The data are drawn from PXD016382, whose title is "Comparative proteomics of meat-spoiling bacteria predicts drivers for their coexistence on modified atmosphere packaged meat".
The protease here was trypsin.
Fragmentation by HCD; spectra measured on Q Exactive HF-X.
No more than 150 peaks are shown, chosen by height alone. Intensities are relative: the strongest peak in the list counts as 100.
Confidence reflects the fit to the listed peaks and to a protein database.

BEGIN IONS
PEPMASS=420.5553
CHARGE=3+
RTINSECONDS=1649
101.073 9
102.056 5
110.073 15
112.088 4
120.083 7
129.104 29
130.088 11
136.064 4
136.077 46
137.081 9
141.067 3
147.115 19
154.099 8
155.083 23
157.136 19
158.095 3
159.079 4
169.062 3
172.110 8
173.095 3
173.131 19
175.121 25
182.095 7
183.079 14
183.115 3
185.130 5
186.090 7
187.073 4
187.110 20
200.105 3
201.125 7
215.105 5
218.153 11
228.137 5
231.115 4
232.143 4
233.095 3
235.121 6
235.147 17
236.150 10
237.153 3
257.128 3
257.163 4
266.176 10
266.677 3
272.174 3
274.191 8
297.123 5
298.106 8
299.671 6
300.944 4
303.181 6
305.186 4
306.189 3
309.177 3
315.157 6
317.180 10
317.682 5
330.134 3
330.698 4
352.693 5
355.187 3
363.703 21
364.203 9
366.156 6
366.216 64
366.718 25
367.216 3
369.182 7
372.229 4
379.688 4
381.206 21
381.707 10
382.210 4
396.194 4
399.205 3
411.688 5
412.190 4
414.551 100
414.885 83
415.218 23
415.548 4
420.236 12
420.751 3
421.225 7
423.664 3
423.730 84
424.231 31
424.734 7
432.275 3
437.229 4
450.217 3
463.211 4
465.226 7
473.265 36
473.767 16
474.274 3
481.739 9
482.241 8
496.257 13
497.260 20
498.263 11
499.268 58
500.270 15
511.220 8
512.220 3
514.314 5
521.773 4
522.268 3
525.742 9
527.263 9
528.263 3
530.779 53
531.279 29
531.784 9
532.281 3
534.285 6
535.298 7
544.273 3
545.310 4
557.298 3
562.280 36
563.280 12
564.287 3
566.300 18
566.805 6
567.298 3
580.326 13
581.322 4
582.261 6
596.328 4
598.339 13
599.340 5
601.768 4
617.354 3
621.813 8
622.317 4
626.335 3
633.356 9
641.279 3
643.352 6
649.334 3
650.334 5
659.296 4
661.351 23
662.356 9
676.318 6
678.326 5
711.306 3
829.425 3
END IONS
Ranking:
#1 QADVDAEVTRR [99%]
PTMs: none | Chemical formula: C50H86N18O20 | Calculated mass: 1258.6266 Da | Share of listed intensity explained: 48% | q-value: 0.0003 | Residues whose order the peaks leave open: T9-R10
Assignments: 101.073 (a1), 102.056 (E immonium), 112.088 (R-NH3 immonium), 158.095 (y1-NH3), 159.079 (internal AD-CO), 172.110 (a2), 173.131 (internal VT-CO), 175.121 (y1), 182.095 (b2-H2O), 183.079 (b2-NH3), 183.115 (internal VT-H2O), 187.073 (internal AD), 187.110 (internal DV-CO), 200.105 (b2), 201.125 (internal VT), 215.105 (internal DV), 266.176 (y4 2+), 266.677 (y4 2+ 13C), 297.123 (b3-H2O), 298.106 (b3-NH3), 330.134 (internal DVD), 330.698 (y5 2+), 366.216 (y6 2+), 366.718 (y6 2+ 13C), 367.216 (y6 2+ 13C2), 396.194 (b4-H2O), 414.551 (precursor-H2O 3+), 414.885 (precursor-H2O 3+ 13C), 415.218 (precursor-H2O 3+ 13C2), 423.730 (y7 2+), 424.231 (y7 2+ 13C), 424.734 (y7 2+ 13C2), 432.275 (y3), 473.265 (y8 2+), 473.767 (y8 2+ 13C), 511.220 (b5-H2O), 512.220 (b5-H2O 13C), 514.314 (y4-NH3), 521.773 (y9-H2O 2+), 530.779 (y9 2+), 531.279 (y9 2+ 13C), 531.784 (y9 2+ 13C2), 532.281 (y9 2+ 13C3), 557.298 (y10-H2O 2+), 566.300 (y10 2+), 566.805 (y10 2+ 13C), 582.261 (b6-H2O), 711.306 (b7-H2O), 829.425 (y7-NH3)